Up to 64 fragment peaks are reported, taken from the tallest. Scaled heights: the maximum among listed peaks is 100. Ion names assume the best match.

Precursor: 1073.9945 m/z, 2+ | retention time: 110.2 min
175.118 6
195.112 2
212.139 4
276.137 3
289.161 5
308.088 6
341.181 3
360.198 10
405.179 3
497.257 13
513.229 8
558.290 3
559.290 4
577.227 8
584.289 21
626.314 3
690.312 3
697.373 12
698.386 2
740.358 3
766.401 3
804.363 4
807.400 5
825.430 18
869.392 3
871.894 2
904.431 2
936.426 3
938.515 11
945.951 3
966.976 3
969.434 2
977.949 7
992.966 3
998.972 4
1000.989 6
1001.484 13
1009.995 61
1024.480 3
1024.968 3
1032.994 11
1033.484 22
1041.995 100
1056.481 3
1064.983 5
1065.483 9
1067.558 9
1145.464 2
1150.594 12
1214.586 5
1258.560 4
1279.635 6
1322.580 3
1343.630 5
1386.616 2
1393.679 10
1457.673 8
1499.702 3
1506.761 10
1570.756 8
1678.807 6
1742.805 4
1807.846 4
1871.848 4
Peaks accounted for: y1 175.118 | y2 289.161 | y3 360.198 | y4 497.257 | y5 584.289 | y6 697.373 | y7 825.430 | y8 938.515 | y9 1067.558 | y10 1214.586 | y11 1343.630 | y12 1457.673 | y13 1570.756 | y15 1742.805 | y16 1871.848 | y16++ 936.426 | b2 276.137 | b3 405.179 | b5 577.227 | b6 690.312 | y10-CH4SO 1150.594 | y11-CH4SO 1279.635 | y12-CH4SO 1393.679 | y13-CH4SO 1506.761 | y15-CH4SO 1678.807 | y16-CH4SO 1807.846 | y16-CH4SO++ 904.431 | b2-CH4SO 212.139 | b3-CH4SO 341.181 | b5-CH4SO 513.229 | b6-CH4SO 626.314 | b7-CH4SO 740.358 | b8-CH4SO 869.392 | b11-CH4SO 1258.560 | b12-CH4SO 1386.616 | b13-CH4SO 1499.702 | precursor-CH4SO++ 1041.995 | precursor-H2O++ 1064.983 | precursor-NH3++ 1065.483
Top candidate: KM[Oxidation]EGDLNEM[Oxidation]EIQLSHANR
Est. probability: 0.99
Elemental formula: C86H143N27O33S2
Precursor error: -1.8 ppm
Explained intensity: 66%
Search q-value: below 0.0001
Precursor neutral mass: 2145.974 Da

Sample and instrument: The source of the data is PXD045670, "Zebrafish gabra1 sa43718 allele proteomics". Sample organism: Danio rerio. Proteins were digested with trypsin. The spectra were recorded on Q Exactive.